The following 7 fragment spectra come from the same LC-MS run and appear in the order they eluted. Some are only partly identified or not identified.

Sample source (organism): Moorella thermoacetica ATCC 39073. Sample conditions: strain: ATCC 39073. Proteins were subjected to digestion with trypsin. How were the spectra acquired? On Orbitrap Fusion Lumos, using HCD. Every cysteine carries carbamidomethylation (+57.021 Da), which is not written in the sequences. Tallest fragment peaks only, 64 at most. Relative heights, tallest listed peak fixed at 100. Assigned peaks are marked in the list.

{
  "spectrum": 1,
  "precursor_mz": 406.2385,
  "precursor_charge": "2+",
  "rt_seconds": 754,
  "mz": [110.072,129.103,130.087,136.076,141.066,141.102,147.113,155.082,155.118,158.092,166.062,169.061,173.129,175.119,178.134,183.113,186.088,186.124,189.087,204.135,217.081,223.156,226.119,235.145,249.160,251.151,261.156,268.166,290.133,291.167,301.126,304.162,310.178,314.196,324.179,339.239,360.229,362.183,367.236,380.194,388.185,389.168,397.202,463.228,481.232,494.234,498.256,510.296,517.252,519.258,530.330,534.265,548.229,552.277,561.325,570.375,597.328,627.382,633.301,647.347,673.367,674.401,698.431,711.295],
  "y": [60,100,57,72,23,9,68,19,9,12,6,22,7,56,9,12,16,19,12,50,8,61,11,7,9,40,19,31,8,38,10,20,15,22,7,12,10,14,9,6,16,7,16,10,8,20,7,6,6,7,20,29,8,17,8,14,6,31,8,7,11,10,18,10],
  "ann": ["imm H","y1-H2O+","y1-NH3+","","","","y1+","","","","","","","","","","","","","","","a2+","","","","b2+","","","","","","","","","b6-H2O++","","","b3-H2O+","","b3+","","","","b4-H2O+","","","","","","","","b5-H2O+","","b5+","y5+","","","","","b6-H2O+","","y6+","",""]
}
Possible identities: {"HIETALK": 0.99}
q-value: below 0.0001
Order not shown by the fragments: T4-A5

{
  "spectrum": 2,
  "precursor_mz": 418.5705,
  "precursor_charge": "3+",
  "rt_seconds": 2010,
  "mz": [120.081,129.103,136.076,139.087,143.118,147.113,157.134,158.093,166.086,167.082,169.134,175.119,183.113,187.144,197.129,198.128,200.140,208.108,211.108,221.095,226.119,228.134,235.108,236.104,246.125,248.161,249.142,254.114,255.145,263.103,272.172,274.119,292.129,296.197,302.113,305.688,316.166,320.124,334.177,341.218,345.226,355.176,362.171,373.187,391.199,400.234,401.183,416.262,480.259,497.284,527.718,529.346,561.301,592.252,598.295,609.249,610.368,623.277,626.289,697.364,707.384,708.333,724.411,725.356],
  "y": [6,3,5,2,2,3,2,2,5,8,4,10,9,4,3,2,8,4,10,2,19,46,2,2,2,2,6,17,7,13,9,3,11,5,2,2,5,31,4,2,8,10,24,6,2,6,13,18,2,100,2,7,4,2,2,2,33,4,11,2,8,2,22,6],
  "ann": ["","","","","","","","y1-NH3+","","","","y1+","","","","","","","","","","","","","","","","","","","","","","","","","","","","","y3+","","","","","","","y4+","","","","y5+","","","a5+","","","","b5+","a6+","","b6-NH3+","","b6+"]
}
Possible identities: {"NERPEVLAGIR": 0.90}
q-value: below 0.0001
Order not shown by the fragments: N1-E5, G9-I10
Another precursor seems to contribute: LNLPQPR, 2+, precursor 419.25. Ions: b2+ 228.134, y2+ 272.172, b3+ 341.218, y4+ 497.284, y5+ 610.368, y6+ 724.411

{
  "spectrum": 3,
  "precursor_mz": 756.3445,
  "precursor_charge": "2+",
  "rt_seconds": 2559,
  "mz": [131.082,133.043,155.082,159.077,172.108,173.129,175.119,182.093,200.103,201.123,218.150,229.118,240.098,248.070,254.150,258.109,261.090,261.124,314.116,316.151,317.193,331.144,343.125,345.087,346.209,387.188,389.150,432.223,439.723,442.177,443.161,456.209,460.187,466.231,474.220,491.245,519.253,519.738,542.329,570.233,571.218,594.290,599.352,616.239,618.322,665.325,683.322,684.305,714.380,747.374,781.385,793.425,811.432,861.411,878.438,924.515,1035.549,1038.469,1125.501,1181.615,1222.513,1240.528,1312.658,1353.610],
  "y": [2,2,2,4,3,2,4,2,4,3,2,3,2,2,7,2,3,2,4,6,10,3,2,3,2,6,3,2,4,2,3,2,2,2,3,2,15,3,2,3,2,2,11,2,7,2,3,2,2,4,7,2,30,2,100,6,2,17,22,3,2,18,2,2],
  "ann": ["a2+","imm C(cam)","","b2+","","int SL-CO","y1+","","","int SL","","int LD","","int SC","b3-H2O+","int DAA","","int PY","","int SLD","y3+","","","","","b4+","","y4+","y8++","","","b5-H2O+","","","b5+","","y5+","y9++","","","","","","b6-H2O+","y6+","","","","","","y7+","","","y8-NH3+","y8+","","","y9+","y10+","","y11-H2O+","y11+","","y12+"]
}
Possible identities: {"ASLDSCPYVSDAAR": 0.99}
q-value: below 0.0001
Order not shown by the fragments: A1-S2
Another precursor seems to contribute: QAMEQLPDGPVQAK, 2+, precursor 756.38. Ions: b2+ 200.103, y2+ 218.150, b3+ 331.144, y3+ 346.209, b4+ 460.187, y5+ 542.329, y6+ 599.352, y7+ 714.380, y8+ 811.432, y9+ 924.515, y11+ 1181.615, y12+ 1312.658

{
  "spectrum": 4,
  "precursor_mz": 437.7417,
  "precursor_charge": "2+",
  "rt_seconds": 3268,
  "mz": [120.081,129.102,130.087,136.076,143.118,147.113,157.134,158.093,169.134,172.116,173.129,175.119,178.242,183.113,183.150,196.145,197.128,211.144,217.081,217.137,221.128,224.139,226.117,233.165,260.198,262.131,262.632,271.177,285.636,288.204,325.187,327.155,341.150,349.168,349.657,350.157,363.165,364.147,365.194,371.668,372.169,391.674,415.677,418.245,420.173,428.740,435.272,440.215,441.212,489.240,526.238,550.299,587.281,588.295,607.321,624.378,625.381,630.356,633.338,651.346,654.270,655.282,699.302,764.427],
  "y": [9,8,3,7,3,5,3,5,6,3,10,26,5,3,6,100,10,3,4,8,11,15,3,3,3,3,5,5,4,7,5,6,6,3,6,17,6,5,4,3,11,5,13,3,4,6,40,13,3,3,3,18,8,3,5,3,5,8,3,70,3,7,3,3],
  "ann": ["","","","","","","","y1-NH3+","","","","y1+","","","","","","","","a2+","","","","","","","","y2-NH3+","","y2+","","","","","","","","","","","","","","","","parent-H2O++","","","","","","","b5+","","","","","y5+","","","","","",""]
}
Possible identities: {"MILDNLR": 0.50, "PIDNFIR": 0.10}

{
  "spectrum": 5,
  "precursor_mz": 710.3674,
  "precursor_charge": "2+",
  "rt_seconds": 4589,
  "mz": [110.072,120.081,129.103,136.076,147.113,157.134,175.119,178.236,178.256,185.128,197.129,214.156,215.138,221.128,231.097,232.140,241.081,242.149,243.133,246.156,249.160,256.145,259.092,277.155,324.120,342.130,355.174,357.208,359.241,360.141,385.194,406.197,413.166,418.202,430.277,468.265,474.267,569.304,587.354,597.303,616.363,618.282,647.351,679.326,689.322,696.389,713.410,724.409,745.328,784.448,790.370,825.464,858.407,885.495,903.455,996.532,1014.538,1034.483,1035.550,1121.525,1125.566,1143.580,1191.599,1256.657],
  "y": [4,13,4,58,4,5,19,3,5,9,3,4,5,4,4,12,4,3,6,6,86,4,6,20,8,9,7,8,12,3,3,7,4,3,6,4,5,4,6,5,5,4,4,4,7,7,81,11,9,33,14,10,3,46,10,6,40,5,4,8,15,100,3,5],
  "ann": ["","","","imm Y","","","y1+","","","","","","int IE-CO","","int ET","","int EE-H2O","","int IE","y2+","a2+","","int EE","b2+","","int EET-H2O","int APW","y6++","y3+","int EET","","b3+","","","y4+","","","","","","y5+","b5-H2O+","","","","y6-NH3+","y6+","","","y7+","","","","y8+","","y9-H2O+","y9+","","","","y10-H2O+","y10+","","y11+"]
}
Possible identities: {"YIEETAPWALAR": 0.99}
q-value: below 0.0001
Order not shown by the fragments: none
Another precursor seems to contribute: IALSMITAAEADGR, 2+, precursor 709.86. Ions: b2+ 185.128, y2+ 232.140, y4+ 418.202, y7+ 689.322, y8+ 790.370, y9+ 903.455, y11+ 1121.525

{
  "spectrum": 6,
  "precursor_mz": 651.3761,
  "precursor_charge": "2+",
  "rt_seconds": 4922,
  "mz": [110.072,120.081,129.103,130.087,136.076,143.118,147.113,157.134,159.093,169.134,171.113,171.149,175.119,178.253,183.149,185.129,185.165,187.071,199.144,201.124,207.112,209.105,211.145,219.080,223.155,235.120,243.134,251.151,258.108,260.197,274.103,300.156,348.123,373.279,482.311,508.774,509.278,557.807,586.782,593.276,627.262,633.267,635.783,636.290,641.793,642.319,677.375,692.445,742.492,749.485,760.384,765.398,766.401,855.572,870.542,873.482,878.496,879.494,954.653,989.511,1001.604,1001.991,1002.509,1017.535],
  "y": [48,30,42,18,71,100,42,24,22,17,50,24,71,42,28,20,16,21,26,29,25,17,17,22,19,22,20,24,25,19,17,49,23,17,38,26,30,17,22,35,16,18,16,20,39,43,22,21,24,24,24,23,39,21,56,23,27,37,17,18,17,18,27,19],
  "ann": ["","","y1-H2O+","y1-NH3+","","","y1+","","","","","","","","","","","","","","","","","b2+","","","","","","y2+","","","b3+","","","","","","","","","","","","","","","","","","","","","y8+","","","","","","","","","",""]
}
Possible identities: {"M[Oxidation]AEVVLNIVGIK": 0.75}

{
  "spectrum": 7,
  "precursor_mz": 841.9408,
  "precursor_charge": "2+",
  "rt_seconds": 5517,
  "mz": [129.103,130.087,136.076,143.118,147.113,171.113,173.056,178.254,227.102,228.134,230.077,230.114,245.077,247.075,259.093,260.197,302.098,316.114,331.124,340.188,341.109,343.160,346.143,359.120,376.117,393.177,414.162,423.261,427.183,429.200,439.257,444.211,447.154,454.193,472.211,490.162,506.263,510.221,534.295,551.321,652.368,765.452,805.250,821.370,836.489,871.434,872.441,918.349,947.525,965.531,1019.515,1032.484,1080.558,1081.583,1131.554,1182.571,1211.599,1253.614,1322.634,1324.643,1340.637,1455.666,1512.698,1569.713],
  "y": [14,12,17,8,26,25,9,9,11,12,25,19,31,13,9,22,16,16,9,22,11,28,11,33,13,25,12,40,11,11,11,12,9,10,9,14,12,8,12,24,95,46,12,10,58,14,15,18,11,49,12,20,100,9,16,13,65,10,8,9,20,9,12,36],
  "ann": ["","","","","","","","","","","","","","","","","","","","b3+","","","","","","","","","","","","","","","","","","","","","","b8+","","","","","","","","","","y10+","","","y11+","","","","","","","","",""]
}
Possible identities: {"IPELVVGGILDEGDKE": 0.65}
Another precursor seems to contribute: IGGDEMDEAITQYIK, 2+, precursor 841.90. Ions: y1+ 147.113, b2+ 171.113, b3+ 228.134, y2+ 260.197, b4+ 343.160, y3+ 423.261, y4+ 551.321, y5+ 652.368, y7+ 836.489, b9+ 918.349, y8+ 965.531, y9+ 1080.558, y10+ 1211.599, y11+ 1340.637, y12+ 1455.666, y13+ 1512.698, y14+ 1569.713